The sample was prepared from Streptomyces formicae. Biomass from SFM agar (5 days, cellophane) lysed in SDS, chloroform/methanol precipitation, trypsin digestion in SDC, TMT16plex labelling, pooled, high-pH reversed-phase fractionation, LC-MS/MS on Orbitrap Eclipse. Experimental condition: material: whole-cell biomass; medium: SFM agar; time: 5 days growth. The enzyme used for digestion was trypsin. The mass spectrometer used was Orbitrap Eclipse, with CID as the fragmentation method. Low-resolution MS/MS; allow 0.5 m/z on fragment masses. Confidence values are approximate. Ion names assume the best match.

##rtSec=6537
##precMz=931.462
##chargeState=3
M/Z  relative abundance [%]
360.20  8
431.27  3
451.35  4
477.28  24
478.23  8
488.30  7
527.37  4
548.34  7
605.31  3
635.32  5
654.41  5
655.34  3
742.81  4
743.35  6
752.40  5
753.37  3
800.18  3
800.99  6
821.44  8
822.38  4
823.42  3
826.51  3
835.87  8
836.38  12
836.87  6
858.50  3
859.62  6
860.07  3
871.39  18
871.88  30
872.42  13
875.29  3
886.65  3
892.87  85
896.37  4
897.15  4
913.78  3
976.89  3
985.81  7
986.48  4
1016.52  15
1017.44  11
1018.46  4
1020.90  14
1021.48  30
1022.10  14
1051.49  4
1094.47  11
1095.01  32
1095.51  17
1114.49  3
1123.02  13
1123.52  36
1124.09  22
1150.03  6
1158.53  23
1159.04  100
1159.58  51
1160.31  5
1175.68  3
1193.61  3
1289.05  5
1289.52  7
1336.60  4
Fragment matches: y4+ = 477.28 | y5+ +A = 548.34 | y6+ +G = 605.31 | y7+ +F = 752.40 | y10+ +LDA = 1051.49 | y12+ +AA = 1193.61 | b3+ +[+304.2071]-SYV = 654.41 | b6+ +C[+57.0215]TT = 1016.52 | b12++ = 836.38 | b13++ +A = 871.88 | b16++ +LDA = 1021.48 | b17++ +F = 1095.01 | b18++ +G = 1123.52 | b19++ +A = 1159.04 | b7-H2O+ = 1095.51 | a2+ = 527.37 | y4+ isotope = 478.23 | y7+ isotope = 753.37 | b6+ isotope = 1017.44
What it could be:
- [+304.2071]-SYVC[+57.0215]TTPEEIDAALDAFGAPYVV (confidence 90%)
PTMs: a TMTpro tag on the N-terminus and carbamidomethylation on C4 | Chemical formula: C120[13C]7H191N25[15N]2O41S | Calculated monoisotopic mass: 2791.3587 Da | Cleavages seen: 9 of 22 | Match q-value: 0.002 | From protein: Phosphoribosylamine--glycine ligase (purD, A0A291QBS9) | Protein positions: 169-191 | Precursor neutral mass: 2791.364 Da | Peptide ends: one end was not made by the enzyme | Order not shown by the fragments: S1-V3, C4-T6, P7-D11, L14-A16, P20-V23